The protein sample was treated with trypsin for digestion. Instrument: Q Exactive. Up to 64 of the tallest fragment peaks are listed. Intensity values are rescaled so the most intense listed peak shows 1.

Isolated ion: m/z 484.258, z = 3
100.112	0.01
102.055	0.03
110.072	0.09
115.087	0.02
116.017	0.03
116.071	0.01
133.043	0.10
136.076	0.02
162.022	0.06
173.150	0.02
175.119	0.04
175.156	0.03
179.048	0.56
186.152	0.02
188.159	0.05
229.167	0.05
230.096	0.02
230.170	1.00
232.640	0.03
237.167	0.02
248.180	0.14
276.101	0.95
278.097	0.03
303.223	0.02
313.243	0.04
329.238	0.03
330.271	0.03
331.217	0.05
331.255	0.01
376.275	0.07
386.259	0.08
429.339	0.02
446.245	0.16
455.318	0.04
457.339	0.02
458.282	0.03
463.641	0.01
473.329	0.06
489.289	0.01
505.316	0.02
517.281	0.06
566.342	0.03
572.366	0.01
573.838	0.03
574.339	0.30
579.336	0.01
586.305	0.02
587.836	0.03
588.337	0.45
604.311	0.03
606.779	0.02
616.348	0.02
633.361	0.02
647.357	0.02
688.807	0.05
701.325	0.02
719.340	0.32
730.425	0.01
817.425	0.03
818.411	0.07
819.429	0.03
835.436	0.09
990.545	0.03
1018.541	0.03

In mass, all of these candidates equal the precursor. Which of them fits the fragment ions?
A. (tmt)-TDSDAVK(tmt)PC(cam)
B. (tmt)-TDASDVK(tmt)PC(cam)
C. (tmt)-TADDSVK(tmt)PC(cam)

B.

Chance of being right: 99%
Peaks accounted for: y1+ = 179.048, y2+ = 276.101, y3+ = 633.361, b1+ = 331.217, b2+ = 446.245, b3+ = 517.281, b4+ = 604.311, b5+ = 719.340, b6+ = 818.411, b7++ = 588.337, b4-H2O+ = 586.305, b5-H2O+ = 701.325, b7-H2O++ = 579.336, a1+ = 303.223, a3+ = 489.289, int. K(tmt)P = 455.318, imm. C(cam) = 133.043, cleaved tag = 230.170